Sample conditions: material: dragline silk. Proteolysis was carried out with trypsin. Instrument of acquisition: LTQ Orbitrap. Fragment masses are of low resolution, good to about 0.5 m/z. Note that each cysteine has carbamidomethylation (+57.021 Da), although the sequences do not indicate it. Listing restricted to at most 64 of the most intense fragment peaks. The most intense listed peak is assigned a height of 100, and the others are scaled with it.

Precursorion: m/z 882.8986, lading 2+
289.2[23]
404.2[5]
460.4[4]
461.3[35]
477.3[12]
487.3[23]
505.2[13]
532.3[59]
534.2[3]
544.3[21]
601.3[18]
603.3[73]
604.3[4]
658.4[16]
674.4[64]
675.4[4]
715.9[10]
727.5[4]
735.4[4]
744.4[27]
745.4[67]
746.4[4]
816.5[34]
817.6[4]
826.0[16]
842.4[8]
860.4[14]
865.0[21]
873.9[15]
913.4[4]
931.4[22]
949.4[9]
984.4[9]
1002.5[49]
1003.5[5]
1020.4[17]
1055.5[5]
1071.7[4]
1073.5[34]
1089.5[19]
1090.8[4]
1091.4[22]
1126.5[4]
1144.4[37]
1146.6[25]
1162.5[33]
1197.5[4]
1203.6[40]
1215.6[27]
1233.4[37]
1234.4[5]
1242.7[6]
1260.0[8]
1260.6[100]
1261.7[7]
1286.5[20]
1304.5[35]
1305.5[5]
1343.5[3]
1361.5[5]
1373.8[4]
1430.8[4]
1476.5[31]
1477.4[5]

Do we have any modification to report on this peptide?
No, nothing to report.

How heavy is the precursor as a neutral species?
With 1.00728 as the proton mass, (m/z − 1.00728) × 2 = 1763.783 Da.

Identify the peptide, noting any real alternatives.
GGYGGLGGGSDAAAAAAGDGGR - 0.99

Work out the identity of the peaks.
1260.6 y16
603.3 y7
745.4 y9
674.4 y8
532.3 y6
1002.5 y12
1203.6 y15
461.3 y5
816.5 y10
1073.5 b14-18
1162.5 b15
744.4 y19^2
1215.6 b16-18
1146.6 y14
289.2 y3
487.3 b6-18
931.4 b12-18
1091.4 b14
544.3 b7-18
1286.5 b17-18
1089.5 y13
601.3 b8-18
1020.4 b13
658.4 b9-18
826.0 y20^2
873.9 parent-18^2
860.4 b11-18
505.2 b6
477.3 a6
715.9 y18^2
949.4 b12
984.4 y12-18
1261.7 y16 iso1
1242.7 y16-18
404.2 y4
1361.5 b18
1003.5 y12 iso1
1430.8 y18
675.4 y8 iso1
727.5 y9-18
1373.8 y17
817.6 y10 iso1
604.3 y7 iso1
735.4 a10
534.2 a7

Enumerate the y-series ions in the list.
y3, y4, y5, y6, y7, y8, y9, y10, y12, y13, y14, y15, y16, y17, y18, y19 and y20.

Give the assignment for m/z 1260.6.
The signal at m/z 1260.6 corresponds to y16, namely the last 16 residues (GGGSDAAAAAAGDGGR), charge 1+.